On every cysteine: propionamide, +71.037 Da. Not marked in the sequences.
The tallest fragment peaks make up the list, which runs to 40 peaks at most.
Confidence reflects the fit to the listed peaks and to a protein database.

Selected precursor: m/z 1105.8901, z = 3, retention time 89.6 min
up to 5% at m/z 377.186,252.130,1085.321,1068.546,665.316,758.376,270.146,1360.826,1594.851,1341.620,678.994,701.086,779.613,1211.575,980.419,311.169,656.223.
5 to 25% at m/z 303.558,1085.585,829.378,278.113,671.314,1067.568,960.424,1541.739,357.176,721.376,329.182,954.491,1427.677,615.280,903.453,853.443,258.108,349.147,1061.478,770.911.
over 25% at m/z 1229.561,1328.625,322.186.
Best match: EGAVTSVNLTILEGGVAYNVVPATMSASFDFR
Posterior probability: 0.90
Runners-up: none in contention
Modified residues: none; Molecular formula: C147H231N37O48S; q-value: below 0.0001; Taxon: Bos taurus; Measured neutral mass: 3314.648 Da; Stretches of unproven order: E1-A3, T5-N8, L9-I11, L12-Y18, P22-A23, S26-A27, S28-D30, F31-R32
Marked peaks: y_11 1229.561; y_12 1328.625; y_2 322.186; b_11 1085.585; y_7 829.378; internal YN 278.113; y_5 671.314; b_11-H2O 1067.568; y_8 960.424; y_14 1541.739; b_4 357.176; a_4 329.182; b_10-H2O 954.491; y_13 1427.677; y_11++ 615.280; b_9-H2O 853.443; b_3 258.108; y_9 1061.478; b_11-NH3 1068.546; b_8 758.376; internal PAT 270.146; b_17-NH3 1594.851

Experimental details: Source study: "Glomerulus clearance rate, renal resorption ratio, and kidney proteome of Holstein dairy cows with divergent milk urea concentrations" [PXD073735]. The material is from Bos taurus. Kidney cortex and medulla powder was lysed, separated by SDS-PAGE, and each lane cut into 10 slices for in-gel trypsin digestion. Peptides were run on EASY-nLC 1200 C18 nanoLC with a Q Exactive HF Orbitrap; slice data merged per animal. Recorded for this sample: strain: German Holstein; material: kidney cortex and medulla; medium: total mixed ration, 15% crude protein. Cleavage enzyme: trypsin. Instrument | Q Exactive HF.